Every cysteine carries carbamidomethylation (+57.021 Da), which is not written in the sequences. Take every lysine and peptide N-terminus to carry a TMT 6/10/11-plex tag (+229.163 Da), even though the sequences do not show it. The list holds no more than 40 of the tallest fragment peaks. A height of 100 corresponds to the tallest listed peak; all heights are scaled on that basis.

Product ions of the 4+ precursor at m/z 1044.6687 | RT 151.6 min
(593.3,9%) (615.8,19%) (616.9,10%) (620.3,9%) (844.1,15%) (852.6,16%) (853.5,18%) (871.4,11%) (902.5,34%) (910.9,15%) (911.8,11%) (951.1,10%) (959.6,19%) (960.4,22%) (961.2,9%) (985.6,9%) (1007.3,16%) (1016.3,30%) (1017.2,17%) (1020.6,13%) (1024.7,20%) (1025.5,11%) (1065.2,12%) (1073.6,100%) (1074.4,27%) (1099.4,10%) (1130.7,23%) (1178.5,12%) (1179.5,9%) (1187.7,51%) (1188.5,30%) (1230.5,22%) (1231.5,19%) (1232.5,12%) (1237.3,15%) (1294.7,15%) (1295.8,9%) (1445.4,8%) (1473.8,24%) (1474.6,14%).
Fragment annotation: 620.3 y3; 902.5 y5; 910.9 y14++; 960.4 y15++; 1073.6 y17++; 1187.7 y19++; 1237.3 y20++; 1294.7 y21++; 1473.8 y25++; 593.3 b3; 871.4 b5; 1099.4 b7; 1230.5 b8; 1016.3 b16++; 853.5 y13++ or b5-H2O; 1024.7 y17-H3PO4++ or y16++; 1178.5 b19++ or y19-H2O++; 1445.4 y24++ or y10-NH3; 1231.5 b8 13C
Proposed sequence: FSEM[+15.9949]MNNMGGDEDVDLPEVDGADDDSQDS[+79.9663]DDEK
Probability: 50%
Could also be: FSEMM[+15.9949]NNMGGDEDVDLPEVDGADDDSQDS[+79.9663]DDEK 35%; FSEMM[+15.9949]NNMGGDEDVDLPEVDGADDDS[+79.9663]QDSDDEK 10%
The site of the modification is ambiguous.
From protein: Prostaglandin E synthase 3 (PTGES3, Q15185)
Position in protein: 123-155
Protein's organism: Homo sapiens

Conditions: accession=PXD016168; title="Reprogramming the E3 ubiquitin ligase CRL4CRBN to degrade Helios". Sample organism: Homo sapiens. Recorded for this sample: run type: fraction series; strain: Jurkat; material: cells; health: T-cell acute lymphoblastic leukemia cell line; time: 4 hours; tmt channels: vehicle (DMSO) x3, ALV1 1 µM, ALV2 1 µM; fraction: 2. The proteins underwent trypsin digestion. Mass spectrometer: Orbitrap Fusion Lumos. Fragmentation method: CID. Fragments were measured at unit resolution, so match them within 0.5 m/z.